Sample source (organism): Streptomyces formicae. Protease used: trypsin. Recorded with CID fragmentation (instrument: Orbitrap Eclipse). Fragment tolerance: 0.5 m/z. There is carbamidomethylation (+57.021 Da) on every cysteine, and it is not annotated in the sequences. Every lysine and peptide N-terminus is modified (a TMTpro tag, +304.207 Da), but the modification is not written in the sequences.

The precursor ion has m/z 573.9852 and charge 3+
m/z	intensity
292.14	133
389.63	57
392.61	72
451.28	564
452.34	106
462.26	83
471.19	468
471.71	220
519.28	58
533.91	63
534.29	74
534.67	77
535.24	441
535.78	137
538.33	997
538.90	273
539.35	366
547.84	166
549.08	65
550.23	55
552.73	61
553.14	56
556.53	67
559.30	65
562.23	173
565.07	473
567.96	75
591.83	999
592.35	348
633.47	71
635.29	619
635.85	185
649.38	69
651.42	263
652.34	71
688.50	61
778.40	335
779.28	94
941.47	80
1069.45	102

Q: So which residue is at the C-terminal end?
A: It is lysine (K).

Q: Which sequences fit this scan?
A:
1) ESGAEYQLSK | 99%

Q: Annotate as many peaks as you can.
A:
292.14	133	unassigned
389.63	57	b5^2+
392.61	72	unassigned
451.28	564	y1
452.34	106	y1 13C
462.26	83	b6-H2O^2+
471.19	468	b6^2+
471.71	220	unassigned
519.28	58	unassigned
533.91	63	unassigned
534.29	74	unassigned
534.67	77	unassigned
535.24	441	b7^2+
535.78	137	unassigned
538.33	997	y2
538.90	273	unassigned
539.35	366	unassigned
547.84	166	unassigned
549.08	65	unassigned
550.23	55	unassigned
552.73	61	unassigned
553.14	56	unassigned
556.53	67	unassigned
559.30	65	unassigned
562.23	173	unassigned
565.07	473	unassigned
567.96	75	precursor-H2O^3+
591.83	999	b8^2+
592.35	348	unassigned
633.47	71	y3-H2O
635.29	619	b9^2+
635.85	185	unassigned
649.38	69	b4
651.42	263	y3
652.34	71	y3 13C
688.50	61	unassigned
778.40	335	b5
779.28	94	b5 13C
941.47	80	b6
1069.45	102	b7

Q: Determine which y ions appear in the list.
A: y1, y2 and y3.

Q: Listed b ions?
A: b4, b5, b6, b7, b8 and b9.

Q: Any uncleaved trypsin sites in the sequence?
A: No.

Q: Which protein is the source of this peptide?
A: Glutamine synthetase type I (KY5_2234c, A0A291Q6M2), residues 305 to 314 (shared; other genes: 1).